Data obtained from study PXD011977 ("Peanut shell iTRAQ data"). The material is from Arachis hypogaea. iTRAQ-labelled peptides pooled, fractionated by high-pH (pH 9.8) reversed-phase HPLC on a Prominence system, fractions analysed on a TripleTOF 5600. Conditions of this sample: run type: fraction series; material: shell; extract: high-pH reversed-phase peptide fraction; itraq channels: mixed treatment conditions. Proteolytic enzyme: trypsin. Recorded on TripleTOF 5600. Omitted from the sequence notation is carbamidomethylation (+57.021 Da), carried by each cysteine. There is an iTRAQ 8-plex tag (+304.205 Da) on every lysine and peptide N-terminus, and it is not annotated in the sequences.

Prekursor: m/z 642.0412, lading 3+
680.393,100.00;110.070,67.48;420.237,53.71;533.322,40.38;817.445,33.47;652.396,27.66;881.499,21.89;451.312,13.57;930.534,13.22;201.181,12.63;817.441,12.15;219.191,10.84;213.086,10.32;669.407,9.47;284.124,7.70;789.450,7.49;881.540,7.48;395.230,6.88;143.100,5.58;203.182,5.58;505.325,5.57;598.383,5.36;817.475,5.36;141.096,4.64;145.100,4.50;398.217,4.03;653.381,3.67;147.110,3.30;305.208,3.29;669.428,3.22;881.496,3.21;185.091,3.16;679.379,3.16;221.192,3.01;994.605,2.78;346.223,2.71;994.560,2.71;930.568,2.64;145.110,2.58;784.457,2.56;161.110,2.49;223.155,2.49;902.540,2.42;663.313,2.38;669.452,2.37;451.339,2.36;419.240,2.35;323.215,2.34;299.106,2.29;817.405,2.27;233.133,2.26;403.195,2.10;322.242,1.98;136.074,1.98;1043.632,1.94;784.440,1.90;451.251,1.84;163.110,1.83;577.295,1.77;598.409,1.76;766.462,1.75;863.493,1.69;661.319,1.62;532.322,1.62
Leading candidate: DLFHLLPDAFK, 0.99
Modified residues: only the fixed ones; Precursor mass error: -3.2 ppm; Share of listed intensity explained: 73%; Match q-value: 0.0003; Neutral mass: 1923.102 Da
Annotated peaks:
451.312 → y1
598.383 → y2
669.428 → y3
784.457 → y4
881.499 → y5
994.605 → y6
420.237 → b1
533.322 → b2
680.393 → b3
817.445 → b4
930.534 → b5
1043.632 → b6
863.493 → y5-H2O
505.325 → a2
652.396 → a3
789.450 → a4
902.540 → a5
185.091 → internal-PD-CO
213.086 → internal-PD
284.124 → internal-PDA
398.217 → internal-LFH
110.070 → imm(H)